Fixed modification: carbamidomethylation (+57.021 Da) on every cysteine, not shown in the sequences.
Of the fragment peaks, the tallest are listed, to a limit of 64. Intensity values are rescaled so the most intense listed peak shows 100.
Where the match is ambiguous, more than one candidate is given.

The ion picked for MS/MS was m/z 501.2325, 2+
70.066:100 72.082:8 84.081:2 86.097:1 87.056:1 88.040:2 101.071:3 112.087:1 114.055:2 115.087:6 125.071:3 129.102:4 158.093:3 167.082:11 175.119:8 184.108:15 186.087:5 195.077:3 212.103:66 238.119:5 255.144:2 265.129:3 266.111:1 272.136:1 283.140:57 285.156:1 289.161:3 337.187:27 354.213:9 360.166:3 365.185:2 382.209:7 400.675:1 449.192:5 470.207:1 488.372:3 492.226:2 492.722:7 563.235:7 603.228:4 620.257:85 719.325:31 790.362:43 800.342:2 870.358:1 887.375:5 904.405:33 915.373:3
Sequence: PNAVGNCNR (99%)
Mods: only the fixed ones
Protein match: Laminin subunit gamma-1 (LAMC1, P11047)
Position in protein: 836-844
Species: Homo sapiens
Precursor neutral mass: 1000.450 Da
Stretches of unproven order: none
Assigned peaks: 70.066 [imm(P)] | 72.082 [imm(V)] | 87.056 [imm(N)] | 112.087 [imm(R-NH3)] | 158.093 [y1-NH3] | 175.119 [y1] | 184.108 [a2] | 186.087 [int NA] | 195.077 [b2-NH3] | 212.103 [b2] | 255.144 [a3] | 265.129 [b3-H2O] | 266.111 [b3-NH3] | 272.136 [y2-NH3] | 283.140 [b3] | 285.156 [int NAV] | 289.161 [y2] | 354.213 [a4] | 360.166 [y6++] | 365.185 [b4-NH3] | 382.209 [b4] | 449.192 [y3] | 492.226 [precursor-H2O++] | 492.722 [precursor-NH3++] | 563.235 [y4] | 603.228 [y5-NH3] | 620.257 [y5] | 719.325 [y6] | 790.362 [y7] | 887.375 [y8-NH3] | 904.405 [y8]

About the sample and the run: The analysed material came from Homo sapiens. Exosomes secreted by four epithelial ovarian cancer cell lines (OVCAR3, OVCAR433, OVCAR5, SKOV3) were profiled by shotgun proteomics to achieve deep coverage. The exosome proteomes were compared with public exosome data and the NCI 60 cell line proteome; each cell line was sampled at different passages with duplicate injections. Conditions of this sample: strain: OVCAR433; material: exosomes from cell culture; health: epithelial ovarian cancer; method: Q Exactive LC-MS/MS. Precursors were fragmented using HCD.